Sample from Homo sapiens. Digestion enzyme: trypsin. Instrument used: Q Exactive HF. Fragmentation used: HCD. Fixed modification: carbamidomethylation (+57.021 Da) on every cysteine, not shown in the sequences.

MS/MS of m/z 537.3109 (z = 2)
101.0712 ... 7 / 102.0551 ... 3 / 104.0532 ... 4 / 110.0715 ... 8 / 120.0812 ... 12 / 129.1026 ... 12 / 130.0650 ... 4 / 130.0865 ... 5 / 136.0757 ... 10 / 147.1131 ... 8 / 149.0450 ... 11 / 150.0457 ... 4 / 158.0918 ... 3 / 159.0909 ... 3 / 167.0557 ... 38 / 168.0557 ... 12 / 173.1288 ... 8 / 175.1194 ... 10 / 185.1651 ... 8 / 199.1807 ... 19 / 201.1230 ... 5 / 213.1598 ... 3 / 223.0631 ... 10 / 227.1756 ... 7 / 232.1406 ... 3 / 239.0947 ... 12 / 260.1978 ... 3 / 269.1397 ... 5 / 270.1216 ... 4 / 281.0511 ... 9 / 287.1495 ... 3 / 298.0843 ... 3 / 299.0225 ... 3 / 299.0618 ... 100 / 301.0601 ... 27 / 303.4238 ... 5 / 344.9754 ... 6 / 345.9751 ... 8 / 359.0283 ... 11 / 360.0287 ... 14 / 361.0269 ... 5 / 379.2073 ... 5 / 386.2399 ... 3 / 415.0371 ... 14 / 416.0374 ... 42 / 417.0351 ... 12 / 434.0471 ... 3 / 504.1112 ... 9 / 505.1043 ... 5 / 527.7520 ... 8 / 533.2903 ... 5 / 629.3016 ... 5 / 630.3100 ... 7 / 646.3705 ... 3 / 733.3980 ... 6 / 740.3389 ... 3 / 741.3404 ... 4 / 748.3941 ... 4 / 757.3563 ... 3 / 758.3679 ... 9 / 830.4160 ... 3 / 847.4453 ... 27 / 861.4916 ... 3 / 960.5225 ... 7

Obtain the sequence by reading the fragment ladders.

With a charge of 2+, the precursor at m/z 537.3109 amounts to 1072.607 Da as a neutral molecule.

y ladder (C-terminus first), start = water + proton (19.018):
y1 175.1194: +156.1016 = R
y 533.2903: +358.1709 = a gap, left open
y 646.3705: +113.0802 = L/I
y 733.3980: +87.0275 = S
y 847.4453: +114.0473 = N
y 960.5225: +113.0772 = L/I
The last y ion falls 113.09 short of MH+, which corresponds to L/I

From these steps alone: LLNSL[gap 358.1709]R. Each L may be isoleucine.

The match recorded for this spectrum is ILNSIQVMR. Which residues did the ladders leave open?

The gap of 358.1709 is QVM, calculated 358.167.
Calculated mass 1072.606 Da; observed 1072.607 Da.

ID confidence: very high
What each peak is:
- 847.4453: y7
- 199.1807: a2
- 175.1194: y1
- 101.0712: imm(Q)
- 227.1756: b2
- 960.5225: y8
- 733.3980: y6
- 533.2903: y4
- 104.0532: imm(M)
- 830.4160: y7-NH3
- 158.0918: y1-NH3
- 646.3705: y5